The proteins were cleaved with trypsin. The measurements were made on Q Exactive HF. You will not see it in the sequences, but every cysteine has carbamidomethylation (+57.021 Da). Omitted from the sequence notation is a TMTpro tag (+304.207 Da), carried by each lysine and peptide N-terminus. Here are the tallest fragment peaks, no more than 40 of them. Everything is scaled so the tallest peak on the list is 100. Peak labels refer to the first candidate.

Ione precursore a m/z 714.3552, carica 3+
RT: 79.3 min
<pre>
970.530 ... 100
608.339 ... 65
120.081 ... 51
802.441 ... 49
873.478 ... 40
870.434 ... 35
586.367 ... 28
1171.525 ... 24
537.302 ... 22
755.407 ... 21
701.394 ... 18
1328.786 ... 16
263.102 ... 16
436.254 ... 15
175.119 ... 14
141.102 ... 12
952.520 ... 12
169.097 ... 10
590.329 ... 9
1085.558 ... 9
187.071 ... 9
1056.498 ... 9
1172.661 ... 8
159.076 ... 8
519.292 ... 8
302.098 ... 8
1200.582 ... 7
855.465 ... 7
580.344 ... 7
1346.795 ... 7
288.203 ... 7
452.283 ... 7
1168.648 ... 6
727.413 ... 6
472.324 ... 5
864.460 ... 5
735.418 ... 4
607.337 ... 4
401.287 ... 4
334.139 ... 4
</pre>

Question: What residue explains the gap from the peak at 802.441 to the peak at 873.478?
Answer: The spacing comes out at 71.037. That corresponds to alanine (A), residue mass 71.037.

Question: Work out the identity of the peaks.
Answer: 120.08 is immonium F, 141.10 is internal PA-CO, 159.08 is internal DA-CO, 169.10 is internal PA, 175.12 is y1+, 187.07 is internal DA, 263.10 is internal FD, 288.20 is y2+, 302.10 is internal DAD, 334.14 is internal AFD, 401.29 is y3+, 436.25 is b1+, 472.32 is y4+, 519.29 is b2-H2O+, 537.30 is b2+, 580.34 is a3+, 586.37 is y5+, 590.33 is b3-H2O+, 608.34 is b3+, 701.39 is y6+, 727.41 is a4+, 755.41 is b4+, 802.44 is y7+, 855.47 is y8-H2O+, 870.43 is b5+, 873.48 is y8+, 952.52 is y9-H2O+, 970.53 is y9+, 1056.50 is b7+, 1085.56 is y10+, 1171.53 is b8+, 1200.58 is y11+

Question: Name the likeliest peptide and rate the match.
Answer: MTAFDADDPATDNALLR
Match confidence: 99%

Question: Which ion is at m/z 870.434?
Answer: The signal at m/z 870.434 corresponds to b5+, namely the first 5 residues (MTAFD), charge 1+.

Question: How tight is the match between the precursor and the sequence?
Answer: The error is +0.3 ppm relative to the theoretical m/z of 714.3550.